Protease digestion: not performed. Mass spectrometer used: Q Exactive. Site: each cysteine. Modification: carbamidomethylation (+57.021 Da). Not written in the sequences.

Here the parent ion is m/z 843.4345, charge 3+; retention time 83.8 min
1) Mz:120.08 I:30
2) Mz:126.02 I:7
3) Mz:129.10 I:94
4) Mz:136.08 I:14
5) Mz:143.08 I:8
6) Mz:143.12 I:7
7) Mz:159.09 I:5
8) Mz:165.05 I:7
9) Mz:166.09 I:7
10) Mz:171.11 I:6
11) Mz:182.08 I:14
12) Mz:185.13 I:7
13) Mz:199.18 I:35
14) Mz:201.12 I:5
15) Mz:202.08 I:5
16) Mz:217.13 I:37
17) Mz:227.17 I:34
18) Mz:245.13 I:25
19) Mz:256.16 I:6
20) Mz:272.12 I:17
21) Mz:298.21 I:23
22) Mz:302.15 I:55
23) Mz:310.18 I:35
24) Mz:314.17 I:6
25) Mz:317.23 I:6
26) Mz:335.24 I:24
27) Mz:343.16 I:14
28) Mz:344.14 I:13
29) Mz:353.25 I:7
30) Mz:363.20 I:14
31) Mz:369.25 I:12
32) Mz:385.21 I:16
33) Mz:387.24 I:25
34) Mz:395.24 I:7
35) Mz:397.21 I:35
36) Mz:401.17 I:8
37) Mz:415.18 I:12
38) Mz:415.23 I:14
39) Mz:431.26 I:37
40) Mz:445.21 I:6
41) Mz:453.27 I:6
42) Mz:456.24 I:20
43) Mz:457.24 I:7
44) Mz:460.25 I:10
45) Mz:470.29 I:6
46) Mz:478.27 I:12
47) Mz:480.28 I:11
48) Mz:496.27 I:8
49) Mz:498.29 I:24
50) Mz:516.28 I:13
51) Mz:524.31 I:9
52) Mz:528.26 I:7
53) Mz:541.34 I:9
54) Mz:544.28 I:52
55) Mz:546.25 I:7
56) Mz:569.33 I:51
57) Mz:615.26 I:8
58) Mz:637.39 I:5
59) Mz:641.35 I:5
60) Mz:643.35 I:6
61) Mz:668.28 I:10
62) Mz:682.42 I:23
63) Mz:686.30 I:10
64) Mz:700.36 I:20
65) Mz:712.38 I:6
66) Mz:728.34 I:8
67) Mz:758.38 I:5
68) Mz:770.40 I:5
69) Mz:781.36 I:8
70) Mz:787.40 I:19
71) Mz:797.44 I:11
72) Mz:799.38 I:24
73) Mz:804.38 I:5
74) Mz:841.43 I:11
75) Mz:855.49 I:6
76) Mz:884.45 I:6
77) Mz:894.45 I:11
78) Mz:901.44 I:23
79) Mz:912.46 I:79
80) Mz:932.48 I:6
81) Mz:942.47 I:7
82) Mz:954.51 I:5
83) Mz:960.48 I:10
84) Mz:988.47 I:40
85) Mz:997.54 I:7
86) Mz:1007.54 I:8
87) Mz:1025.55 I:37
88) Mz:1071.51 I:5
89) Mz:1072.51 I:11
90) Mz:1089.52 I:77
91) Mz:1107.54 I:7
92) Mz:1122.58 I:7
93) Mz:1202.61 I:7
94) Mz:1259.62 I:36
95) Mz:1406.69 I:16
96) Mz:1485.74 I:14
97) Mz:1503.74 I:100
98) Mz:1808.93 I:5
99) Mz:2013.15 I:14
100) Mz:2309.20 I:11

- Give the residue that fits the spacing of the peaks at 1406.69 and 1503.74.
  Taking the difference yields 97.05, in agreement with proline (P), residue mass 97.05.

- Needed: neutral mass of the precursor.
  In daltons, 2527.282, from (m/z − 1.00728) × 3.

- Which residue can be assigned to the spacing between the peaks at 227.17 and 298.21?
  They sit 71.04 apart, and that matches alanine (A) (residue mass 71.04).

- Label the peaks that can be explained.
  y1 +Y = 182.08, y2 +K = 310.18, y3 +S = 397.21, y4 +F = 544.28, y5 +V = 643.35, y6 +G = 700.36, y7 +S = 787.40, y8 +N = 901.44, y9 +S = 988.47, y10 +T = 1089.52, y11 +I = 1202.61, y12 +G = 1259.62, y13 +F = 1406.69, y14 +P = 1503.74, b2 +LL = 227.17, b3 +A = 298.21, b4 +A = 369.25, b5 +E = 498.29, b6 +A = 569.33, b7 +I = 682.42, b8 +D = 797.44, b9 +D = 912.46, b10 +I = 1025.55, y10-H2O = 1071.51, y14-H2O = 1485.74, b5-H2O = 480.28, b9-H2O = 894.45, b10-H2O = 1007.54, a2 = 199.18, a5 = 470.29, a6 = 541.34, int(AA) = 143.08, int(GI-CO) = 143.12, int(GI) = 171.11, int(LA) = 185.13, int(SN) = 202.08, int(PF-CO) = 217.13, int(PF) = 245.13, int(LAA) = 256.16, int(AAE) = 272.12, int(PFG) = 302.15, int(EAI) = 314.17, int(AAEA) = 343.16, int(IDD) = 344.14, int(FSK) = 363.20, int(LAAE) = 385.21, int(AIDD) = 415.18, int(IPFG) = 415.23, int(PFGIT) = 516.28, imm(F) = 120.08, imm(Y) = 136.08

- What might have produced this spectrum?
  LLAAEAIDDIPFGITSNSGVFSKY
Reliability: 99%
Close rivals: none

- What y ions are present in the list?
  y1, y2, y3, y4, y5, y6, y7, y8, y9, y10, y11, y12, y13 and y14.